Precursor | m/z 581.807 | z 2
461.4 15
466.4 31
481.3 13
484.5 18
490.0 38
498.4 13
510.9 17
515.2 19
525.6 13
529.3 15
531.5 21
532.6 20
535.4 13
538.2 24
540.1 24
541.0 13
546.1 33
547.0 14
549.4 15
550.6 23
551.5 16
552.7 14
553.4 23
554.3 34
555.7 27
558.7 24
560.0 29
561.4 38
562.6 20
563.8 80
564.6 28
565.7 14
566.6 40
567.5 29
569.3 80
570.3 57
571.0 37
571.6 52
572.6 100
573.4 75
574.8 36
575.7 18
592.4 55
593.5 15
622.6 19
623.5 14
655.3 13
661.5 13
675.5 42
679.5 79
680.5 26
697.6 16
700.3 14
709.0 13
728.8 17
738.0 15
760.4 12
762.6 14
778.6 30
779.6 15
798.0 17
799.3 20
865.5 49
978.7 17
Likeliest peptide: ALLSVSGDSSAR (0.99)
Modified residues: none
Bond coverage: 6 of 11
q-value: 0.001
Measured neutral mass: 1161.599 Da
Residues the ladder does not order: A1-L2, D8-R12
Ion assignments:
461.4 15 none
466.4 31 b5-H2O
481.3 13 none
484.5 18 b5
490.0 38 y10++
498.4 13 none
510.9 17 none
515.2 19 none
525.6 13 none
529.3 15 none
531.5 21 none
532.6 20 none
535.4 13 y5
538.2 24 none
540.1 24 none
541.0 13 none
546.1 33 none
547.0 14 none
549.4 15 none
550.6 23 none
551.5 16 none
552.7 14 none
553.4 23 b6-H2O
554.3 34 none
555.7 27 none
558.7 24 none
560.0 29 none
561.4 38 none
562.6 20 none
563.8 80 none
564.6 28 none
565.7 14 none
566.6 40 none
567.5 29 none
569.3 80 none
570.3 57 none
571.0 37 none
571.6 52 none
572.6 100 none
573.4 75 none
574.8 36 none
575.7 18 none
592.4 55 y6
593.5 15 y6 isotope
622.6 19 none
623.5 14 none
655.3 13 none
661.5 13 none
675.5 42 none
679.5 79 y7
680.5 26 y7 isotope
697.6 16 none
700.3 14 none
709.0 13 none
728.8 17 none
738.0 15 none
760.4 12 none
762.6 14 none
778.6 30 y8
779.6 15 y8 isotope
798.0 17 none
799.3 20 none
865.5 49 y9
978.7 17 y10

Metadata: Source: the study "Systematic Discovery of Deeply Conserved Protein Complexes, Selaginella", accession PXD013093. Sample from Selaginella moellendorffii. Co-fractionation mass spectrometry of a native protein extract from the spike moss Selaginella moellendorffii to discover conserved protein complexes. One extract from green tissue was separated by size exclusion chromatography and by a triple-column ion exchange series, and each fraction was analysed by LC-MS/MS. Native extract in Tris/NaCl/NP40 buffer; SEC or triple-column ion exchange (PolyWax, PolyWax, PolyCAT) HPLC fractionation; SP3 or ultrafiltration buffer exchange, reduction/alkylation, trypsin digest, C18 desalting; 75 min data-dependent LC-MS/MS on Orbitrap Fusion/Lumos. Experimental condition: run type: fraction series; material: green tissue; extract: native protein extract, size exclusion chromatography; fraction: SEC fraction 04. Enzyme used for proteolysis: trypsin. The measurements were made on Orbitrap Fusion Lumos. Expect fragment mass errors of up to 0.5 m/z.